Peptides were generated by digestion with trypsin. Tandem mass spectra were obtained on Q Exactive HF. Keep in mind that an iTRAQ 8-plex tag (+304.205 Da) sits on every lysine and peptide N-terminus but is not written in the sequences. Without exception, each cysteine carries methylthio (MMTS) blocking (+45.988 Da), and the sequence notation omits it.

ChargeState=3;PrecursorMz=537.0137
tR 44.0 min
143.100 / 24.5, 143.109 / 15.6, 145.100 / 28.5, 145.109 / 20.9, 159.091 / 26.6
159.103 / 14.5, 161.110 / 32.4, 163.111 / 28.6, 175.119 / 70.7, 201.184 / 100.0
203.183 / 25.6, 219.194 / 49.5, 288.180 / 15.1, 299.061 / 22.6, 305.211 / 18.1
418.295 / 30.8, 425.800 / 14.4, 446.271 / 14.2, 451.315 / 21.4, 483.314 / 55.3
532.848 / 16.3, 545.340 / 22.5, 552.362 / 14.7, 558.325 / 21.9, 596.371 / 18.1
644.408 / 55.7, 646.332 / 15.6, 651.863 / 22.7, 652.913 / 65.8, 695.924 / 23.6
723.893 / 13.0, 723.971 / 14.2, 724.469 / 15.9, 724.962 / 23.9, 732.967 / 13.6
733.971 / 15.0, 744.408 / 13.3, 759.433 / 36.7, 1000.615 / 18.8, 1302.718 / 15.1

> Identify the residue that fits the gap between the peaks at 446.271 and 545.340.
Gap: 99.069 | Match: valine (V) | Residue mass: 99.068

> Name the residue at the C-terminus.
The residue is arginine (R).

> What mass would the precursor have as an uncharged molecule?
1608.019 Da, calculated as (m/z − 1.00728) × 3.

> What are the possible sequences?
#1 LKDVVTAVR | very strong

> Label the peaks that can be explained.
y1 (175.119) | y4 (446.271) | y5 (545.340) | y6 (644.408) | y7 (759.433) | y8++ (596.371) | b1 (418.295) | b2++ (425.800) | b3++ (483.314) | b4++ (532.848) | intact tag (305.211)

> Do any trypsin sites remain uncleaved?
1: after K2.

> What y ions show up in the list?
y1, y4, y5, y6, y7 and y8.